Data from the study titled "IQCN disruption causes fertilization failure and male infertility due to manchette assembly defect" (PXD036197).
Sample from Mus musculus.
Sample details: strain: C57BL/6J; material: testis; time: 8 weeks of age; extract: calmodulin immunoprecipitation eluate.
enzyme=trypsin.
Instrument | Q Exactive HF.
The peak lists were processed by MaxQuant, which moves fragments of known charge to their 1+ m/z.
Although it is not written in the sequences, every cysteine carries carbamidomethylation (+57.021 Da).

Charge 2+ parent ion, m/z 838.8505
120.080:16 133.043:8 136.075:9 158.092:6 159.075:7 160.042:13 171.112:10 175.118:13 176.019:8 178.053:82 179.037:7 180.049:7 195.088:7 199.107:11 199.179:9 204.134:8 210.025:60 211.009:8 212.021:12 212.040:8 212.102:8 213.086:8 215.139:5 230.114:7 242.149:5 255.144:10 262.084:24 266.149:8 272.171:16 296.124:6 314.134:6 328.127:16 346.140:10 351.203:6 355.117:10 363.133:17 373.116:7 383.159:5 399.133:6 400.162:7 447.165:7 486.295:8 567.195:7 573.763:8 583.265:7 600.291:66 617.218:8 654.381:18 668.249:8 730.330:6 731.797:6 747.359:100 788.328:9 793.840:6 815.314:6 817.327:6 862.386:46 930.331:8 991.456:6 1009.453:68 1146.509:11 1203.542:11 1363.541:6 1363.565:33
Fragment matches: y1+ = 175.118; y2+ = 272.171; y5+ = 600.291; y6+ = 747.359; y7+ = 862.386; y8+ = 1009.453; y9+ = 1146.509; y9++ = 573.763; y10+ = 1203.542; y11+ = 1363.565; y13++ = 788.328; b2+ = 199.107; b3+ = 314.134; b6+ = 668.249; b7+ = 815.314; b8+ = 930.331; y1-NH3+ = 158.092; y2-NH3+ = 255.144; y5-NH3+ = 583.265; y6-NH3+ = 730.330; y8-H2O+ = 991.456; b3-H2O+ = 296.124; a2+ = 171.112; internal GH = 195.088; internal PD = 213.086; internal CGH = 355.117; internal PDC = 373.116; internal HFD = 400.162; internal PDCGH = 567.195; imm F = 120.080; imm C(cam) = 133.043
Assignment: TPDCGHFDFPACPR
Match probability: 99%
Mods: only the fixed ones
Molecular formula: C72H101N21O22S2
Calculated mass: 1675.6871 Da
Explained intensity: 56%
Protein match: Serine protease inhibitor Kazal-type 2 (Spink2, Q8BMY7)
Protein's organism: Mus musculus